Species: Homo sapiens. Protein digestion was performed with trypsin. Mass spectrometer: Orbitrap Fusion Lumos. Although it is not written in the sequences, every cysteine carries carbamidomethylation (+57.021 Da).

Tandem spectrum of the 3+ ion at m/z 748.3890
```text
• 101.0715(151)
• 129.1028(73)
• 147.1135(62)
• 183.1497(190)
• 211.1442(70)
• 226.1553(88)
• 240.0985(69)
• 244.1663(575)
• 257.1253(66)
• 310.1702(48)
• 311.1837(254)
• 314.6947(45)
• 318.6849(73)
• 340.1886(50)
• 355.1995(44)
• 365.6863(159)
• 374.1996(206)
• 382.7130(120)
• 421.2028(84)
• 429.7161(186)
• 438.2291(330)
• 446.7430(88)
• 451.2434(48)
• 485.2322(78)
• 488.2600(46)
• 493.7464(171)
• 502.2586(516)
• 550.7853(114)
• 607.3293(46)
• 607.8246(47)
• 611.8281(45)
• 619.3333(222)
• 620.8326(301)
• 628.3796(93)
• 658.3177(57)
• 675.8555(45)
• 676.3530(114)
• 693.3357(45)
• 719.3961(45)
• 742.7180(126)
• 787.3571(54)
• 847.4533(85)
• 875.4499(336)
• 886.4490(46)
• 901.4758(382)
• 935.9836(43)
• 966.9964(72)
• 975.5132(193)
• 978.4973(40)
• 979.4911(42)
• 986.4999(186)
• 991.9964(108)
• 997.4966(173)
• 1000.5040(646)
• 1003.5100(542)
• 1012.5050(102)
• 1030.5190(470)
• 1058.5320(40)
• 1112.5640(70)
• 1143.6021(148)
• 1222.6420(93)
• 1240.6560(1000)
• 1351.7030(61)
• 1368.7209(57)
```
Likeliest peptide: GPRPPNQQQPIEGTDRVEPK, 99%
Modifications: none
Formula: C95H155N31O32
Error: -0.1 ppm
Cleavages seen: 13 of 19
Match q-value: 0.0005
Protein: Y-box-binding protein 2 (YBX2, Q9Y2T7)
Residues: 237-256
Observed mass: 2242.145 Da
Fragment assignments: 147.1135 is y1+ +K | 244.1663 is y2+ +P | 628.3796 is y5+ +RVE | 314.6947 is y5++ | 901.4758 is y8+ +GTD | 451.2434 is y8++ | 1030.5190 is y9+ +E | 1143.6021 is y10+ +I | 1240.6560 is y11+ +P | 620.8326 is y11++ | 1368.7209 is y12+ +Q | 966.9964 is y17++ | 311.1837 is b3+ +GPR | 619.3333 is b6+ +PPN | 310.1702 is b6++ | 374.1996 is b7++ +Q | 875.4499 is b8+ +Q | 438.2291 is b8++ | 1003.5100 is b9+ +Q | 502.2586 is b9++ | 550.7853 is b10++ +P | 607.3293 is b11++ +I | 886.4490 is b16++ | 935.9836 is b17++ +V | 1000.5040 is b18++ +E | 129.1028 is y1-H2O+ | 226.1553 is y2-H2O+ | 355.1995 is y3-H2O+ | 1012.5050 is y9-H2O+ | 1222.6420 is y11-H2O+ | 611.8281 is y11-H2O++ | 675.8555 is y12-H2O++ | 676.3530 is y12-NH3++ | 488.2600 is b5-NH3+ | 365.6863 is b7-NH3++ | 429.7161 is b8-NH3++ | 493.7464 is b9-NH3++ | 991.9964 is b18-NH3++ | 847.4533 is a8+ | 975.5132 is a9+ | 742.7180 is precursor-NH3+++ | 183.1497 is int PI-CO | 211.1442 is int PI | 257.1253 is int QQ | 340.1886 is int PIE | 693.3357 is int PPNQQQ | 101.0715 is immonium Q